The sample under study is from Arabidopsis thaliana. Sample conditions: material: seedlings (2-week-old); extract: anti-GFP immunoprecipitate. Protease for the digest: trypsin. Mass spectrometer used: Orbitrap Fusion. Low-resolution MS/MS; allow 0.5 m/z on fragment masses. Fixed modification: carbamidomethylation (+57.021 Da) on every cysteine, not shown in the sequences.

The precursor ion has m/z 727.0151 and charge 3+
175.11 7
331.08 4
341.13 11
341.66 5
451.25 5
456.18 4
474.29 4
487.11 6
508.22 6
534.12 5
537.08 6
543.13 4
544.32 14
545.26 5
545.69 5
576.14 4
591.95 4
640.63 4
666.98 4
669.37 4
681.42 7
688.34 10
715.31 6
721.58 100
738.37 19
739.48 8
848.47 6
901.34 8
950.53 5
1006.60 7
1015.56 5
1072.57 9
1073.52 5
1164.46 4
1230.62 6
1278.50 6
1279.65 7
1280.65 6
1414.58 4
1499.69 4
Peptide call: SRTETLCTGTGNYGHGNVVR
ID confidence: 99%
Close rivals: -
Modified residues: only the fixed ones
Molecular formula: C88H143N31O32S
Monoisotopic mass: 2178.0236 Da
Precursor error: -0.1 ppm
Explained intensity: 73%
Bonds covered: 12 of 19
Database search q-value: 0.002
Precursor neutral mass: 2178.023 Da
Peptide ends: one end was not made by the enzyme
Order not shown by the fragments: S1-E4, T5-L6, G16-V19
Peak identities: 175.11 (y1); 341.13 (y6++); 451.25 (y8++); 456.18 (b4-H2O); 474.29 (b4); 508.22 (y9++); 544.32 (y5); 681.42 (y6); 688.34 (b6); 721.58 (b13++); 738.37 (y7); 739.48 (y7 isotope); 848.47 (b7); 901.34 (y8); 1006.60 (b9); 1015.56 (y9); 1072.57 (y10); 1073.52 (y10 isotope); 1164.46 (b11); 1230.62 (y12); 1278.50 (b12)